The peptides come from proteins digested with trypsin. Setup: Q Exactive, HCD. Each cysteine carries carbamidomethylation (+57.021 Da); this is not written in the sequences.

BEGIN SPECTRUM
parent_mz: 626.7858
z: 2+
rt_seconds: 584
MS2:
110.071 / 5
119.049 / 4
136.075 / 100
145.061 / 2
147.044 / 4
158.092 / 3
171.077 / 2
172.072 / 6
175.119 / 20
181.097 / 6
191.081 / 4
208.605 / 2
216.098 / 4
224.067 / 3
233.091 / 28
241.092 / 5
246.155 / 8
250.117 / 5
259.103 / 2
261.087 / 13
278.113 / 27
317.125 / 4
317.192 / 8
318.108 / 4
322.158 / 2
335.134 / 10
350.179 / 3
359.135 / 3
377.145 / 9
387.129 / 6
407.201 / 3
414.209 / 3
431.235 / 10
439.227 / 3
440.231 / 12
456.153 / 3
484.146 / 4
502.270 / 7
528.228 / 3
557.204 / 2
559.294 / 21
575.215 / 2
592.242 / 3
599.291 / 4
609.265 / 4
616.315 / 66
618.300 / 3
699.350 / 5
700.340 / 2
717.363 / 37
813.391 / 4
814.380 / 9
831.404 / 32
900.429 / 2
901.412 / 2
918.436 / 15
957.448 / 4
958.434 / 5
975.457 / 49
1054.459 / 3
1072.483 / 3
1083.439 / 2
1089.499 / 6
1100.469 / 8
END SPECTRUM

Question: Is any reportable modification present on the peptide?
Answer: No modifications to list.

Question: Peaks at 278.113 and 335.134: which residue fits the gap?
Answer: gap=57.021; residue=glycine (G); residue mass=57.021

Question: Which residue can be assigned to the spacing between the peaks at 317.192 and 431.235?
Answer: gap=114.043; residue=asparagine (N); residue mass=114.043

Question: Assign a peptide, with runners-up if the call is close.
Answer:
* YNGSNTGGANAAR: very strong

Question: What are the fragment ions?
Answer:
136.075 imm(Y)
145.061 int GS
158.092 y1-NH3+
172.072 int NG
175.119 y1+
216.098 int NT
241.092 int NGS-H2O
246.155 y2+
250.117 a2+
259.103 int NGS
261.087 b2-NH3+
278.113 b2+
317.125 b3-H2O+
317.192 y3+
318.108 b3-NH3+
335.134 b3+
350.179 y8-H2O++
407.201 y9-H2O++
414.209 y4-NH3+
431.235 y4+
502.270 y5+
559.294 y6+
599.291 y7-NH3+
616.315 y7+
699.350 y8-H2O+
700.340 y8-NH3+
717.363 y8+
813.391 y9-H2O+
814.380 y9-NH3+
831.404 y9+
900.429 y10-H2O+
901.412 y10-NH3+
918.436 y10+
957.448 y11-H2O+
958.434 y11-NH3+
975.457 y11+
1072.483 y12-NH3+
1089.499 y12+

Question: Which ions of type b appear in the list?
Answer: b2 and b3.

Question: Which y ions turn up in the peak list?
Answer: y1, y2, y3, y4, y5, y6, y7, y8, y9, y10, y11 and y12.

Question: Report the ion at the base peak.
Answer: m/z 136.075 is assigned as imm(Y), that is, the immonium ion of tyrosine.